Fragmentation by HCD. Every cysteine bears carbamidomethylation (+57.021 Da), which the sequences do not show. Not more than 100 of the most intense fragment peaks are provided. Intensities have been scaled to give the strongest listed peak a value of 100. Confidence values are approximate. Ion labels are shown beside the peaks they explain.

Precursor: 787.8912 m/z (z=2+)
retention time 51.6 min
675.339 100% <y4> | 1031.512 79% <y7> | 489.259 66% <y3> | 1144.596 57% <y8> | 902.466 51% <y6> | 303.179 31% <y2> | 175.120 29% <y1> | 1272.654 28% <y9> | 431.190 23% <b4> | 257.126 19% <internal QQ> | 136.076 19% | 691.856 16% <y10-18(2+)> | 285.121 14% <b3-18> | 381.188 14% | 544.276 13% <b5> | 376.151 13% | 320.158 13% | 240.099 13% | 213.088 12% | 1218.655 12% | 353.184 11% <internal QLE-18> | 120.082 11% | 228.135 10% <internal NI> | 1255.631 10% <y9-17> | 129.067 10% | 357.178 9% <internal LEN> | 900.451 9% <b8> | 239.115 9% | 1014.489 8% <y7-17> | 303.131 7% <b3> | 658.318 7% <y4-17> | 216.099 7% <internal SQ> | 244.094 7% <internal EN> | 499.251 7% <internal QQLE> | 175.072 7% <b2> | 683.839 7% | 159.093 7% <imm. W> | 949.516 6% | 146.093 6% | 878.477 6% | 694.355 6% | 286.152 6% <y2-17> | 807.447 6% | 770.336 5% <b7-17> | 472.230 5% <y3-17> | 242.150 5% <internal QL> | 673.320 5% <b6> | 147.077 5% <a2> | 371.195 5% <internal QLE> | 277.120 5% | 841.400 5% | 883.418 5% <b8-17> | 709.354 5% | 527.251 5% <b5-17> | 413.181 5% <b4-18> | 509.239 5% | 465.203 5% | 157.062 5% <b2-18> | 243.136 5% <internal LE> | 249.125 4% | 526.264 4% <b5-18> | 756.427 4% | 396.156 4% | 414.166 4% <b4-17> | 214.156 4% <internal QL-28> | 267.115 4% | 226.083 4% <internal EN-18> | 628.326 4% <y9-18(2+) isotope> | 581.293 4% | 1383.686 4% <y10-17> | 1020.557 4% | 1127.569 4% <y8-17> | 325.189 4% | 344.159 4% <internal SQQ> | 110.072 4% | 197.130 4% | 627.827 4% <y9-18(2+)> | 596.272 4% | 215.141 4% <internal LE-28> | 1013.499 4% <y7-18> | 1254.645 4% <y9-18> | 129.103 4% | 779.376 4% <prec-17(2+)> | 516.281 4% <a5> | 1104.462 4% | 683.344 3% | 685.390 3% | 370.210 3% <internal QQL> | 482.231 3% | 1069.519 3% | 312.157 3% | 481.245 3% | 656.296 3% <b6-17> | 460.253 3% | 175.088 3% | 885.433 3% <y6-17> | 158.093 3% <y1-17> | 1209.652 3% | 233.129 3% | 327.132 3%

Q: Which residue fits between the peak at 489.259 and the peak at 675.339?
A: The difference is 186.080, which corresponds to tryptophan (W), residue mass 186.079.

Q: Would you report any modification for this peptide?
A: None to report.

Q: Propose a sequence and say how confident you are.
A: SSQQLENIWWQR
Probability correct: 99%

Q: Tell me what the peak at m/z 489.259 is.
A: The ion at m/z 489.259 is y3, corresponding to the last 3 residues (WQR), charge 1+.

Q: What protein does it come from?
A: LLGL scribble cell polarity complex component 2 (LLGL2, Q6P1M3), residues 229 to 240.

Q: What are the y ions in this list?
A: y1, y2, y3, y4, y6, y7, y8 and y9.